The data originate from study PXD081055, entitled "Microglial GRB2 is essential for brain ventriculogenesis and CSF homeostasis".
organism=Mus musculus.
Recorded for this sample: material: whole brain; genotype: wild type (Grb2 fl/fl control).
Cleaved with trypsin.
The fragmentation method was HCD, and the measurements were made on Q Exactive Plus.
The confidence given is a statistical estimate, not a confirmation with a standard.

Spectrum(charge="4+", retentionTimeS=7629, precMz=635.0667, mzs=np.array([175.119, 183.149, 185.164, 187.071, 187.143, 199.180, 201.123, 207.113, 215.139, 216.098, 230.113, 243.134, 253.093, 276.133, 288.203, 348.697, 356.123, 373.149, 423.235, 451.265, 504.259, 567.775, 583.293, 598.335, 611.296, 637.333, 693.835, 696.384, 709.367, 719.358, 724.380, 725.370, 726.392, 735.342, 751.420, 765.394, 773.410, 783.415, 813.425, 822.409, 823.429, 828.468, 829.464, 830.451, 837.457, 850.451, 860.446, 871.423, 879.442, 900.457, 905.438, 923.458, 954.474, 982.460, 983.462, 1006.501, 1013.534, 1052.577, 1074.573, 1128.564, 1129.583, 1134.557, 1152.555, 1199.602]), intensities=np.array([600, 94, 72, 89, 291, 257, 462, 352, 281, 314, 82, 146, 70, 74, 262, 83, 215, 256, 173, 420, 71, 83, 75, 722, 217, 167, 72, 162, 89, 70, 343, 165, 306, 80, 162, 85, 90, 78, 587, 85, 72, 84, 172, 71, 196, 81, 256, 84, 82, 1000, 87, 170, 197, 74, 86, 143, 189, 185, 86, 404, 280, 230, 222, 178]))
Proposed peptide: AVTLHDQGTTQWADLSSQFYLR (prob. 0.99)
Modified residues: none; Monoisotopic mass: 2536.2347 Da; Matched intensity: 61%; Bond coverage: 15 of 21; Stretches of unproven order: A1-D6, T10-Q11
Explained peaks: y7 = 900.457, y4 = 598.335, y1 = 175.119, y6 = 813.425, VT internal = 201.123, y3 = 451.265, y9 = 1128.564, SQ internal = 216.098, y5 = 726.392, TL-CO internal = 187.143, TL internal = 215.139, y2 = 288.203, WAD internal = 373.149, b11-H2O = 1134.557, b11 = 1152.555, y8 = 1013.534, y10 = 1199.602, b9 = 923.458, b6 = 637.333, b10-H2O = 1006.501, y5-NH3 = 709.367, AD internal = 187.071, b9-H2O = 905.438, b7 = 765.394, b8 = 822.409, b11-H2O²⁺ = 567.775, TQ internal = 230.113, QF internal = 276.133, HD internal = 253.093